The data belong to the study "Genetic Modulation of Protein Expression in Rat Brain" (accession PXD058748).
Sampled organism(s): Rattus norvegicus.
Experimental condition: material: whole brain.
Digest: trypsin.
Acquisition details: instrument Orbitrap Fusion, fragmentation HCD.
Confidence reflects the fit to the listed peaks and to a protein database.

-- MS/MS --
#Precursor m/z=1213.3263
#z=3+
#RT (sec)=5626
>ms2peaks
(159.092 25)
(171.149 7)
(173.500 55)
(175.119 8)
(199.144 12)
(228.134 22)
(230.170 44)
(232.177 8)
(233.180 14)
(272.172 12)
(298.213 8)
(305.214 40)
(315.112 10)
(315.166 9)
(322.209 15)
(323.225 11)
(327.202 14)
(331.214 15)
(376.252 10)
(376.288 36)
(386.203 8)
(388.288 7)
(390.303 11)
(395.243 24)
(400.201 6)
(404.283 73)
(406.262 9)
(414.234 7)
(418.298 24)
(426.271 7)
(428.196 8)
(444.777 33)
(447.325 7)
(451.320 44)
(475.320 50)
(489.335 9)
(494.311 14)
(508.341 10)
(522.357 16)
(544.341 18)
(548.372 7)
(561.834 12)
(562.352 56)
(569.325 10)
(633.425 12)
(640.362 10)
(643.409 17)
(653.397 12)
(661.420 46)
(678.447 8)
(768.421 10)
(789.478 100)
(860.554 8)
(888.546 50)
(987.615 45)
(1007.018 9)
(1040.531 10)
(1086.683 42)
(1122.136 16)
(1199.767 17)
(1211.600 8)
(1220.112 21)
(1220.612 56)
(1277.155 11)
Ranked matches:
1. [+304.2071]-VASVQVVVIPC[+57.0215]GITNTLSEEDREALMAK[+304.2071] - 90%
Mods: a TMTpro tag on the N-terminus, carbamidomethylation on C11 and a TMTpro tag on K28
Elemental formula: C145[13C]14H271N37[15N]4O50S2
Calculated mass: 3636.9716 Da
Error: -4.0 ppm
Neutral mass: 3636.957 Da
Explained peaks:
451.320: y1
522.357: y2
653.397: y3
327.202: y3^2
561.834: y7^2
1220.112: y19^2
404.283: b1
475.320: b2
562.352: b3
661.420: b4
789.478: b5
888.546: b6
987.615: b7
1086.683: b8
1199.767: b9
1211.600: y19-NH3^2
544.341: b3-H2O
643.409: b4-H2O
376.288: a1
447.325: a2
633.425: a4
860.554: a6
171.149: internal-VV-CO
199.144: internal-VV
228.134: internal-VQ
298.213: internal-VVV
315.112: internal-PC[+57.0215]G
315.166: internal-SVQ
386.203: internal-ASVQ
414.234: internal-SVQV
426.271: internal-VQVV
428.196: internal-IPC[+57.0215]G
305.214: intact tag
1220.612: y19^2+i